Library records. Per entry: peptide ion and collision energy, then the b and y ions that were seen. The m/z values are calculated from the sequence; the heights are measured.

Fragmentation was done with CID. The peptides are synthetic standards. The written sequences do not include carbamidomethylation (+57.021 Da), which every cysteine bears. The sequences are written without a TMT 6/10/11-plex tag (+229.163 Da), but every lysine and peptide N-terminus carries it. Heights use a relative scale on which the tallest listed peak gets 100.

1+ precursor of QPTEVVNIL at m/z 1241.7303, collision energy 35
[358.2288:9.00] b1
[359.2289:3.00] y3
[455.2816:1.00] b2
[556.3292:3.00] b3
[557.3657:4.00] y5
[685.3718:40.99] b4
[686.4083:36.01] y6
[784.4402:40.99] b5
[883.5087:36.01] b6
[884.5088:100.00] y8
[997.5516:43.99] b7
[1110.6356:42.99] b8

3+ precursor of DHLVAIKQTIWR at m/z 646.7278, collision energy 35
[298.1737:4.00] b3^2+
[345.1971:33.01] b1
[347.7079:6.00] b4^2+
[361.1983:5.00] y2
[383.2265:10.00] b5^2+
[439.7685:3.00] b6^2+
[474.2823:8.00] y3
[482.2561:23.00] b2
[530.8269:7.00] y6^2+
[575.3300:9.00] y4
[587.3689:12.00] y7^2+
[595.3401:25.00] b3
[618.3975:31.01] b7^2+
[622.8875:30.00] y8^2+
[672.4217:32.01] y9^2+
[682.4268:17.00] b8^2+
[694.4086:15.00] b4
[703.3886:9.00] y5
[728.9637:27.00] y10^2+
[732.9506:27.00] b9^2+
[765.4457:11.00] b5
[789.4926:37.01] b10^2+
[797.4932:100.00] y11^2+
[878.5297:5.00] b6
[882.5323:42.99] b11^2+
[1060.6465:6.00] y6
[1173.7306:3.00] y7
[1244.7677:7.00] y8
[1343.8361:3.00] y9

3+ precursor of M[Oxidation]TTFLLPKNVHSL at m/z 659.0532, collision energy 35
[356.1928:13.95] y3
[455.2613:2.33] y4
[512.3110:37.21] y7^2+
[568.8531:6.98] y8^2+
[569.3042:11.63] y5
[579.3010:4.65] b3
[625.3951:6.98] y9^2+
[703.9277:16.28] b8^2+
[726.3694:16.28] b4
[760.9492:27.91] b9^2+
[810.4834:100.00] b10^2+
[839.4534:27.91] b5
[879.0128:4.65] b11^2+
[952.5375:23.25] b6
[1023.6149:23.25] y7

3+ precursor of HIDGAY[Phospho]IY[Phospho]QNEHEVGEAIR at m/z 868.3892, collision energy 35
[288.2030:2.00] y2
[326.6844:3.00] b4^2+
[359.2401:10.00] y3
[362.2030:1.00] b5^2+
[367.2291:11.00] b1
[455.7407:11.00] y8^2+
[480.3132:10.00] b2
[483.7178:11.00] b6^2+
[488.2827:7.00] y4
[520.2620:3.00] y9^2+
[540.2598:2.00] b7^2+
[545.3042:23.00] y5
[577.2834:7.00] y10^2+
[595.3401:56.98] b3
[641.3127:7.00] y11^2+
[644.3726:26.00] y6
[652.3616:4.00] b4
[661.7747:5.00] b8^2+
[723.3987:14.00] b5
[725.8040:8.00] b9^2+
[762.8276:8.00] y12^2+
[773.4152:26.00] y7
[782.8254:17.00] b10^2+
[819.3696:54.98] y13^2+
[847.3467:100.00] b11^2+
[910.4741:18.01] y8
[915.8762:7.00] b12^2+
[940.8845:11.00] y14^2+
[966.4283:15.00] b6
[976.4030:5.00] y15^2+
[980.3975:18.99] b13^2+
[1004.9137:73.00] y16^2+
[1029.9316:22.00] b14^2+
[1039.5167:8.00] y9
[1058.4424:5.00] b15^2+
[1062.4272:13.00] y17^2+
[1079.5125:10.00] b7
[1118.9692:6.00] y18^2+
[1122.9637:15.00] b16^2+
[1153.5596:9.00] y10
[1158.4823:10.00] b17^2+
[1215.0243:20.00] b18^2+
[1281.6182:3.00] y11
[1322.5421:3.00] b8
[1450.6007:4.00] b9
[1524.6478:2.00] y12
[1564.6436:3.00] b10
[1693.6862:2.00] b11

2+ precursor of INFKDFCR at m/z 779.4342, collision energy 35
[343.2543:5.00] b1
[457.2972:4.00] b2
[477.7551:2.00] y5^2+
[481.3154:3.00] b4^2+
[482.2180:79.98] y3
[538.8289:23.00] b5^2+
[551.2892:2.00] y6^2+
[597.2449:5.00] y4
[604.3656:3.00] b3
[608.3107:8.00] y7^2+
[612.3631:6.00] b6^2+
[692.3784:13.00] b7^2+
[954.5029:4.00] y5
[961.6235:6.00] b4
[1076.6505:100.00] b5
[1101.5713:6.00] y6
[1215.6141:16.00] y7
[1223.7189:3.00] b6
[1383.7495:11.00] b7